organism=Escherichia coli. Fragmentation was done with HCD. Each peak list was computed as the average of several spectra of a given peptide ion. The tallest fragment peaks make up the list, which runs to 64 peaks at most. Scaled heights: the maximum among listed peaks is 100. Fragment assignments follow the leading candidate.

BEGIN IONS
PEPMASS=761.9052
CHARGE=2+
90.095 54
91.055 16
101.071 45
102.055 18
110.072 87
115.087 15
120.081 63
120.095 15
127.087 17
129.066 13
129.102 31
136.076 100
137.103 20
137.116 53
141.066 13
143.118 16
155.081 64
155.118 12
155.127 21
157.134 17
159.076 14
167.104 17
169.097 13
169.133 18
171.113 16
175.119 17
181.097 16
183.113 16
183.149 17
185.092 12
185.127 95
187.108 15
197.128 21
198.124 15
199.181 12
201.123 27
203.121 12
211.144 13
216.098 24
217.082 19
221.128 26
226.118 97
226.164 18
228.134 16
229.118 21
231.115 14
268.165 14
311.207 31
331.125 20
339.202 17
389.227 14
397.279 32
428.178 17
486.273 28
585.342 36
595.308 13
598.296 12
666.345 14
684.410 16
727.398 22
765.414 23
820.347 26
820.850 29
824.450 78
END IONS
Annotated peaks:
155.127: y_1 +K[Label:13C(6)15N(2)]
226.164: y_2 +A
389.227: y_3 +Y
211.144: b_2 +LP
268.165: b_3 +G
339.202: b_4 +A
137.116: y_1-H2O
183.149: a_2
311.207: a_4
102.055: E immonium
136.076: Y immonium
Possible identities:
* LPGAIGYVEYAYAK[Label:13C(6)15N(2)] 90%
Formula: C67[13C]6H107N13[15N]2O20; Calculated mass: 1521.7959 Da; Matched intensity: 18%; Bond coverage: 6 of 13; Source protein: Phosphate-binding protein PstS (pstS, P0AG82); Position in protein: 212-225; Protein's organism: Escherichia coli